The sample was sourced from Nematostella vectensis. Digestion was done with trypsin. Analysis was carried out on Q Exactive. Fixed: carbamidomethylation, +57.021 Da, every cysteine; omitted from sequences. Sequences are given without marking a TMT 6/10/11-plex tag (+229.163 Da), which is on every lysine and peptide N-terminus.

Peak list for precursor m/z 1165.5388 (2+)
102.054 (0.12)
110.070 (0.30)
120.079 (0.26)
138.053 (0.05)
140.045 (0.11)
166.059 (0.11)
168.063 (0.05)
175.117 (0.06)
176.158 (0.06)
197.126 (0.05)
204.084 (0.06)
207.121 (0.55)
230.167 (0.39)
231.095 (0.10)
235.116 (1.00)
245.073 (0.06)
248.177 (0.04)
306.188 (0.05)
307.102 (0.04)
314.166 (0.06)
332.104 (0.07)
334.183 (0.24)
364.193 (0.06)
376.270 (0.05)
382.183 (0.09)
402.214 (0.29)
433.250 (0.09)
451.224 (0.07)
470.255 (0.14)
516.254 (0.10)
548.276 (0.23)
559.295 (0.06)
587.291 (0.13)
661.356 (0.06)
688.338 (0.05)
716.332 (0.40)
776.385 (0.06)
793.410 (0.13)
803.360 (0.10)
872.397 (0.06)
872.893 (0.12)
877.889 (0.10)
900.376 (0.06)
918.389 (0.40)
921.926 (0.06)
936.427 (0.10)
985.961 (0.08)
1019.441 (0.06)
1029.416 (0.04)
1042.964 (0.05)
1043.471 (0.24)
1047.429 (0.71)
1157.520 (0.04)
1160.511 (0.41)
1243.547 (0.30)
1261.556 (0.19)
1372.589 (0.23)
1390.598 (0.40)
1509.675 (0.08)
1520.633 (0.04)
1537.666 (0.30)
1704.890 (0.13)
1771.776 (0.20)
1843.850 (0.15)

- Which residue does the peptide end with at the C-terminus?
  N (asparagine).

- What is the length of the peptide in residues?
  19 amino acid residues.

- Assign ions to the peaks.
  559.30 is y5, 793.41 is y7 +PH, 872.40 is y15++, 402.21 is b2 +GD, 516.25 is b3 +N, 587.29 is b4 +A, 716.33 is b5 +E, 803.36 is b6 +S, 918.39 is b7 +D, 1047.43 is b8 +E, 1160.51 is b9 +I, 1261.56 is b10 +T, 1390.60 is b11 +E, 1537.67 is b12 +F, 1771.78 is b14 +PH, 1042.96 is b17++ +VVD, 776.39 is y7-NH3, 900.38 is b7-H2O, 1029.42 is b8-H2O, 1243.55 is b10-H2O, 1372.59 is b11-H2O, 1520.63 is b12-NH3, 688.34 is a5, 1019.44 is a8, 1509.68 is a12, 207.12 is internal PH-CO, 231.10 is internal TE, 235.12 is internal PH, 245.07 is internal DE, 314.17 is internal VVD, 332.10 is internal ESD, 334.18 is internal PHV, 382.18 is internal FPH, 433.25 is internal PHVV, 451.22 is internal HVVD, 548.28 is internal PHVVD, 661.36 is internal PHVVDL, 102.05 is immonium E, 110.07 is immonium H, 120.08 is immonium F, 230.17 is whole tag, 872.89 is y15++ isotope

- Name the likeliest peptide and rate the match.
  GDNAESDEITEFPHVVDLN 99%

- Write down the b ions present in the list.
  b2, b3, b4, b5, b6, b7, b8, b9, b10, b11, b12, b14 and b17.

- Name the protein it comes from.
  ZP domain-containing protein (NEMVEDRAFT_v1g204835, A7S0C8), residues 200 to 218.